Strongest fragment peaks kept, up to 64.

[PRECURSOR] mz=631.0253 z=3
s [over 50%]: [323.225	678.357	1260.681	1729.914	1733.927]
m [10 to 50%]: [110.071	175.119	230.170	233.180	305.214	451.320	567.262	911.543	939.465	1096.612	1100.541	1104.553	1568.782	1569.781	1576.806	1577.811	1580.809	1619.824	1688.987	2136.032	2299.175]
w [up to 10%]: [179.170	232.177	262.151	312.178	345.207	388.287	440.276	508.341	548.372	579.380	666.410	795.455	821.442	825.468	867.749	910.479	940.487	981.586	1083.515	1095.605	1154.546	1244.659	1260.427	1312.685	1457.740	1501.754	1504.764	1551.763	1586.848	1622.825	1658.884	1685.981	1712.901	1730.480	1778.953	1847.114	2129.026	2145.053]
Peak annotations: 451.320 y1 | 508.341 y2 | 579.380 y3 | 666.410 y4 | 795.455 y5 | 910.479 y6 | 1154.546 y8 | 981.586 b3 | 1096.612 b4 | 1312.685 b6 | 305.214 whole tag
Peptide call: [TMTpro]-K[TMTpro]EDDESAGK[TMTpro] (prob. 90%)
Modifications: a TMTpro tag on the N-terminus, a TMTpro tag on K1 and a TMTpro tag on K9 | Monoisotopic mass: 1890.0516 Da | Precursor mass error: +1.3 ppm | Explained intensity: 10% | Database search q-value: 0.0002 | Neutral mass: 1890.054 Da

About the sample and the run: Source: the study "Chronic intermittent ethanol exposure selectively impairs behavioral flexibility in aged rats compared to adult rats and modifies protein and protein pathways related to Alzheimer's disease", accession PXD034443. The biological source of the sample is Rattus norvegicus. Sample conditions: material: hippocampus; time: aged (70 weeks old at start); tmt mix: ethanol gavage and water gavage rats; fraction: 21. Digestion protease: trypsin. Acquisition was done on Q Exactive HF.